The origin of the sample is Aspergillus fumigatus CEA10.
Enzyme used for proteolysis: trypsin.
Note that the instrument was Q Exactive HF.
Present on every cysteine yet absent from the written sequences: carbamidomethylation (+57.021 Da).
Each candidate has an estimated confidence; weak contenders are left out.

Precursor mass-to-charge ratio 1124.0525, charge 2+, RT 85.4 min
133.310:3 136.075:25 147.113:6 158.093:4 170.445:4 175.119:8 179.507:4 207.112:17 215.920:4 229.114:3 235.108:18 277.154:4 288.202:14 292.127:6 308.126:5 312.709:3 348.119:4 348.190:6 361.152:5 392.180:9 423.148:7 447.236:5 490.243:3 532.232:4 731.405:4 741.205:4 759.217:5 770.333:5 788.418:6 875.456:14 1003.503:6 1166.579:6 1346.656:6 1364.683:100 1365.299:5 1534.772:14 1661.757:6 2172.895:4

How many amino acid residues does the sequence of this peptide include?
Residue count: 20.

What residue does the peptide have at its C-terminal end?
R = arginine.

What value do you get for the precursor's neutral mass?
2246.090 Da; that is (m/z − 1.00728) times 2.

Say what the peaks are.
mz,ion
1364.683,y12+
136.075,imm. Y
235.108,b2+
207.112,a2+
875.456,y8+
1534.772,y14+
288.202,y2+
392.180,int YLD
175.119,y1+
423.148,int DSYG
1346.656,y12-H2O+
292.127,int YQ
348.190,b3+
1003.503,y9+
1166.579,y10+
770.333,b7+
308.126,int SYG
532.232,b5-H2O+
731.405,y6+
277.154,int YL
158.093,y1-NH3+

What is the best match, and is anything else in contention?
  AYLDSYGIPTYQGSSINELR	confident, 99%

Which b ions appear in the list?
b2, b3 and b7.

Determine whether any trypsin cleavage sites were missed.
Zero.

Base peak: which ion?
m/z 1364.683: y12+, the last 12 residues (PTYQGSSINELR), charge 1+.